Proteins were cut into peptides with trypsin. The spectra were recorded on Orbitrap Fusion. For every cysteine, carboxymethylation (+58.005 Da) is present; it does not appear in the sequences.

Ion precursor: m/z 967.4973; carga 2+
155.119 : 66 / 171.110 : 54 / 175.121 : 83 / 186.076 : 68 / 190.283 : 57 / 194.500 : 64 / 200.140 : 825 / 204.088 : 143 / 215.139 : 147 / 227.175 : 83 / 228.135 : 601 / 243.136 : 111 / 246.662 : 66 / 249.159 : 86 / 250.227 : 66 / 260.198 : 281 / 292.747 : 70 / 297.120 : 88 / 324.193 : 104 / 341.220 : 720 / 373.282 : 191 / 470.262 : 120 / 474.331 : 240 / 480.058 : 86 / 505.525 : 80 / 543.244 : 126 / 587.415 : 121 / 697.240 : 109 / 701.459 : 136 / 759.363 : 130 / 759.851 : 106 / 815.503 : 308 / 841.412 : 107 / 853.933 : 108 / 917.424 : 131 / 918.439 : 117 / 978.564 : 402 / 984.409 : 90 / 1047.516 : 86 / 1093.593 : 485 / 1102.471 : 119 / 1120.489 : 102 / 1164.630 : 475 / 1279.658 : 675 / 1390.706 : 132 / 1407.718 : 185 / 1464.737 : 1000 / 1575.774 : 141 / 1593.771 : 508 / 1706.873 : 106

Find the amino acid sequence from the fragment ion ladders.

The precursor sits at m/z 967.4973 with charge 2+, so the neutral mass is 1932.980 Da.

y fragments, read from the C-terminus, starting with one water and one proton (19.018):
y2 260.198: +241.180 = possibly K + L/I (order not shown)
y3 373.282: +113.084 = L/I
y4 474.331: +101.049 = T
y5 587.415: +113.084 = L/I
y6 701.459: +114.044 = N
y7 815.503: +114.044 = N
y8 978.564: +163.061 = Y
y9 1093.593: +115.029 = a gap consistent with D
y10 1164.630: +71.037 = A
y11 1279.658: +115.028 = D
y12 1407.718: +128.060 = Q
y13 1464.737: +57.019 = G
y14 1593.771: +129.034 = E
y15 1706.873: +113.102 = L/I
From the last y ion up to MH+: 227.11 = possibly L/I + N, or Q + V (order not shown)

The b series goes from the N-terminus, and its starting value is a proton (1.007):
b2 228.135: +227.128 = possibly A + R, or L/I + N, or Q + V (order not shown)
b3 341.220: +113.085 = L/I
b4 470.262: +129.042 = E
b(n) 841.412: +371.150 = residues not identified by this step

Putting the steps together: [227.128 Da]LEGQDA[115.029 Da]YNNLTL[241.180 Da]. This is not a full sequence. Read L as L or I.

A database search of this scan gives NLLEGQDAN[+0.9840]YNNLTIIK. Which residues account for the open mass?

NL weighs 227.127, for the gap of 227.128.
N[+0.9840] weighs 115.027, for the gap of 115.029.
IK weighs 241.179, for the gap of 241.180.
Its calculated mass is 1932.979 Da, and the precursor gives 1932.980.

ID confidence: 99%
Fragment assignments: 260.198 (y2) | 373.282 (y3) | 474.331 (y4) | 587.415 (y5) | 701.459 (y6) | 815.503 (y7) | 978.564 (y8) | 1093.593 (y9) | 1164.630 (y10) | 1279.658 (y11) | 1407.718 (y12) | 1464.737 (y13) | 1593.771 (y14) | 1706.873 (y15) | 853.933 (y15(2+)) | 228.135 (b2) | 341.220 (b3) | 470.262 (b4) | 841.412 (b8) | 1575.774 (y14-18) | 324.193 (b3-17) | 1102.471 (b10-17) | 200.140 (a2) | 215.139 (int. LT) | 227.175 (int. LL) | 243.136 (int. LE)